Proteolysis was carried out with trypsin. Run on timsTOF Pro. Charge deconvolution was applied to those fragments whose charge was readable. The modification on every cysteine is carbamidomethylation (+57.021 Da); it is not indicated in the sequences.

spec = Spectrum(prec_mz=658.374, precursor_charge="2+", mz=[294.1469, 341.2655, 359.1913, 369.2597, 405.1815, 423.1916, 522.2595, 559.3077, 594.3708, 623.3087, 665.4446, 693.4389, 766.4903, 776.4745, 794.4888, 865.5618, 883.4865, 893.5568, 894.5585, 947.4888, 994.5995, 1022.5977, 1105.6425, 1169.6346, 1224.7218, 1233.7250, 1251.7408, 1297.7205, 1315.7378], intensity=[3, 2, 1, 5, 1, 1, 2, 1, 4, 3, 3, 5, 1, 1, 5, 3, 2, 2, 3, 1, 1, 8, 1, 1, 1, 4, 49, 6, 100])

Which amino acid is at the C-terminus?
Lysine, written K.

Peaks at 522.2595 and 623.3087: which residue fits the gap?
The observed gap, 101.0492, agrees with the residue mass of threonine (T), 101.0477.

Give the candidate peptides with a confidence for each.
1. RVIPQVTVEM(ox)K (near certain)

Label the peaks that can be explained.
294.1469 is y2+; 341.2655 is a3+; 359.1913 is y3-CH4SO+; 369.2597 is b3+; 405.1815 is y3-H2O+; 423.1916 is y3+; 522.2595 is y4+; 559.3077 is y5-CH4SO+; 594.3708 is b5+; 623.3087 is y5+; 665.4446 is a6+; 693.4389 is b6+; 766.4903 is a7+; 776.4745 is b7-H2O+; 794.4888 is b7+; 865.5618 is a8+; 883.4865 is y8-CH4SO+; 893.5568 is b8+; 947.4888 is y8+; 994.5995 is a9+; 1022.5977 is b9+; 1105.6425 is b10-CH4SO+; 1169.6346 is b10+; 1315.7378 is precursor+

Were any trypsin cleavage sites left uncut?
1 (after R1).

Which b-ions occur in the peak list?
b3, b5, b6, b7, b8, b9 and b10.

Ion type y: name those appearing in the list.
y2, y3, y4, y5 and y8.

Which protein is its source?
DNA topoisomerase 2-alpha (Top2a, Q01320), residues 1216 to 1226.